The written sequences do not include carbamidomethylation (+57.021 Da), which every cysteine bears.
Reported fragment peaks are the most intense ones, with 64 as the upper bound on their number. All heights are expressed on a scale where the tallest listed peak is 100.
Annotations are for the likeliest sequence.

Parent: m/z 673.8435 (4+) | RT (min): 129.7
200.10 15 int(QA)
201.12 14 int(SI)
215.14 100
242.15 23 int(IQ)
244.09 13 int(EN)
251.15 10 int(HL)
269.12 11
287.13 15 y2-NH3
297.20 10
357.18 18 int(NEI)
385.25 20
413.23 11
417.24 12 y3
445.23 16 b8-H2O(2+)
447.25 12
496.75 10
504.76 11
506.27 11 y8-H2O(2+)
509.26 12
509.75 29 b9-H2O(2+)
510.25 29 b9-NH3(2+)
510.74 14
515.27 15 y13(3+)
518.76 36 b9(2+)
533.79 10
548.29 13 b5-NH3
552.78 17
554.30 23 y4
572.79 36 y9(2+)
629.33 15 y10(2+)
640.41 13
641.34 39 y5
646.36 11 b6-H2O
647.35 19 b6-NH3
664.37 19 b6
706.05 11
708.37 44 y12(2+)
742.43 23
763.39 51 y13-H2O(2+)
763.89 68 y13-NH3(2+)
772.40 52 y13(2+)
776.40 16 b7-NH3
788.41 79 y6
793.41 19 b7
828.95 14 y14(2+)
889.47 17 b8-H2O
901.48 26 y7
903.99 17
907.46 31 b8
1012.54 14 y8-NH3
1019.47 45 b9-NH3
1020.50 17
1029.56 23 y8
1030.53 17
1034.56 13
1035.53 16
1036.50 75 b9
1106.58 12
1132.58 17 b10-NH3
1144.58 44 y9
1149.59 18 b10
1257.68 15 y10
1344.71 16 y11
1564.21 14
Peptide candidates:
- QSVHLVENEIQASIDQIFSHLER, secure, 99%
Elemental formula: C117H186N34O39
Calculated monoisotopic mass: 2691.3616 Da
Error: -6.2 ppm
Precursor neutral mass: 2691.345 Da
Order not fixed by the main ion series: Q1-V6, L21-R23

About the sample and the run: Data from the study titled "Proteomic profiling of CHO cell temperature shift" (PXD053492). Derived from Cricetulus griseus. Experimental condition: strain: CHO-K1 (monoclonal antibody producing); material: cells; medium: SFM-II; treatment: temperature shift to 31 °C. The digesting enzyme was trypsin. These are HCD spectra acquired on Orbitrap Eclipse.